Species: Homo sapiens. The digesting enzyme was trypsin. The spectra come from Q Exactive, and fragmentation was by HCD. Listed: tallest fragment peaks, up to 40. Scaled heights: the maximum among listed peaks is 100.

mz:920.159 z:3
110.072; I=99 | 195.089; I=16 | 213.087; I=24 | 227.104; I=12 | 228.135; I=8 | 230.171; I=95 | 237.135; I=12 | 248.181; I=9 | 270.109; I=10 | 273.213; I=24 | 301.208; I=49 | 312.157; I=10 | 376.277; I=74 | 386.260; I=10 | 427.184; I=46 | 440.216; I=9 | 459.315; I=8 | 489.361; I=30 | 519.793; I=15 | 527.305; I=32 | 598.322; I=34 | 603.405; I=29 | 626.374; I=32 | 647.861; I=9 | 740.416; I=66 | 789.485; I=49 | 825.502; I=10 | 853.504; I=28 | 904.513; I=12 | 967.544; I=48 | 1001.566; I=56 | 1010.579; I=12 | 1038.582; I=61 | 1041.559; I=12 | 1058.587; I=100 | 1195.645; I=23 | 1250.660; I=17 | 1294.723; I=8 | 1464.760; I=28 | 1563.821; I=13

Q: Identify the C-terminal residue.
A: Lysine (K)

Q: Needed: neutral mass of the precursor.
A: 2757.455 Da. Working: subtract the proton mass 1.00728 from the m/z, then multiply by 3.

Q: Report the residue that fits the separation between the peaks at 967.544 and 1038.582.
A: Here the gap is 71.038, a match for alanine (A) with its residue mass of 71.037.

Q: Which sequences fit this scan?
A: (tmt)-APEVNLNAPDVDVHGPDWNLK(tmt)
Estimated confidence: firm

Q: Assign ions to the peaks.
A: 110.072 immonium H, 195.089 int HG, 213.087 int PD, 227.104 int PE, 228.135 int NL, 230.171 intact tag, 237.135 int VH, 270.109 int GPD, 273.213 a1, 301.208 b1, 312.157 int PDV, 376.277 y1, 427.184 int PDVD, 440.216 int PEVN, 489.361 y2, 527.305 b3, 598.322 y8^2+, 603.405 y3, 626.374 b4, 647.861 y9^2+, 740.416 b5, 789.485 y4, 825.502 a6, 853.504 b6, 904.513 y5, 967.544 b7, 1001.566 y6, 1038.582 b8, 1041.559 y7-NH3, 1058.587 y7, 1195.645 y8, 1250.660 b10, 1294.723 y9, 1464.760 b12, 1563.821 b13

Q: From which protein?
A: Neuroblast differentiation-associated protein AHNAK (AHNAK, Q09666), residues 3453 to 3473.

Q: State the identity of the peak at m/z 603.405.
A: The peak at m/z 603.405 belongs to y3, i.e. the last 3 residues (NLK), charge 1+.

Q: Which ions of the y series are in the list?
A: y1, y2, y3, y4, y5, y6, y7, y8 and y9.

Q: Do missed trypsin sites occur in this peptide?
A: No, none.